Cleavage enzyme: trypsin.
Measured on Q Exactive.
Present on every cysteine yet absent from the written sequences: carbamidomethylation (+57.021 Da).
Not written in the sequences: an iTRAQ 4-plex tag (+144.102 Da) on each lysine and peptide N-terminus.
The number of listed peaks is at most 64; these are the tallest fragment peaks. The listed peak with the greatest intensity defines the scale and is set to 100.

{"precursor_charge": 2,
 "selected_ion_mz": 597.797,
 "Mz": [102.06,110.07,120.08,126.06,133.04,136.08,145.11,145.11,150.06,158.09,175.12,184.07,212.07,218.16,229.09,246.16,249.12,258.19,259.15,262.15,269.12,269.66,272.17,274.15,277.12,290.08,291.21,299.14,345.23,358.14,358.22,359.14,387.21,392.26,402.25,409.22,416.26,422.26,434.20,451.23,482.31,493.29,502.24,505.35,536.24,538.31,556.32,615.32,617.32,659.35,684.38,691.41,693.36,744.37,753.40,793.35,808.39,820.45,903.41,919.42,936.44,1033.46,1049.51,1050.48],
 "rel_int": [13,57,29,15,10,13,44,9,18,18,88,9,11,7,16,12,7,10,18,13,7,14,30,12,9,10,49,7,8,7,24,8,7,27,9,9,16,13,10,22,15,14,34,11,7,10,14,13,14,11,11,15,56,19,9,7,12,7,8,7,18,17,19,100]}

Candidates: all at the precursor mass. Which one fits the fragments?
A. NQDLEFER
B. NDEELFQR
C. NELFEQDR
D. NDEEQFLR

A, i.e. NQDLEFER. The counts of b and y ions that match are 10 for A, 3 for B, 3 for C and 3 for D.

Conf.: near certain, 99%
Matched peaks: immonium E = 102.06, immonium F = 120.08, intact tag = 145.11, y1-NH3 = 158.09, y1 = 175.12, b1 = 259.15, b2 = 387.21, y3-NH3 = 434.20, y3 = 451.23, b3 = 502.24, b4 = 615.32, y5 = 693.36, b5 = 744.37, y6 = 808.39, y7-NH3 = 919.42, y7 = 936.44